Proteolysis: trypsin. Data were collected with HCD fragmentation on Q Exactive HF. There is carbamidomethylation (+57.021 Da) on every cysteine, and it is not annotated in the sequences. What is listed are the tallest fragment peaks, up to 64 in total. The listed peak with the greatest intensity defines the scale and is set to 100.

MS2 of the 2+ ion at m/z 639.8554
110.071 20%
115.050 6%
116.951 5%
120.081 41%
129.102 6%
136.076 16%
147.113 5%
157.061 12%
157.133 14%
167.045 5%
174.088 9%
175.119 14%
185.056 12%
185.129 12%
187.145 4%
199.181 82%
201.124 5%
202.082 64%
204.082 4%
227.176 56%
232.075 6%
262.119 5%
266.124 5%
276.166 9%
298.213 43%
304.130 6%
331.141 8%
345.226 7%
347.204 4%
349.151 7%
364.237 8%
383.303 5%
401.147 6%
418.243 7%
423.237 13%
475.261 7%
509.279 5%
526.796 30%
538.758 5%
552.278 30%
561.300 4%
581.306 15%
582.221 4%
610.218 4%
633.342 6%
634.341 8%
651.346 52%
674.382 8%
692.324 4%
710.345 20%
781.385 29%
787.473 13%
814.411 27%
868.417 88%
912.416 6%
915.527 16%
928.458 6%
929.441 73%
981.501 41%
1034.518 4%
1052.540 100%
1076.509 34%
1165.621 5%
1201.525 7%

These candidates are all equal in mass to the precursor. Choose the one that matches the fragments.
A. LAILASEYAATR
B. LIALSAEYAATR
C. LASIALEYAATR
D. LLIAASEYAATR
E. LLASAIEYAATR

(B)

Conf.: confident, 99%
Annotated peaks: 136.08 is imm Y | 157.13 is int IA-CO | 175.12 is y1 | 185.13 is int IA | 199.18 is a2 | 201.12 is int LS | 227.18 is b2 | 276.17 is y2 | 298.21 is b3 | 347.20 is y3 | 418.24 is y4 | 581.31 is y5 | 710.35 is y6 | 781.39 is y7 | 868.42 is y8 | 981.50 is y9 | 1052.54 is y10 | 1165.62 is y11
Probable co-eluting peptide: SNFNYVEFTR, 2+, precursor 638.80. Ions: 202.08 is b2 | 349.15 is b3 | 423.24 is y3 | 552.28 is y4 | 651.35 is y5 | 814.41 is y6 | 928.46 is y7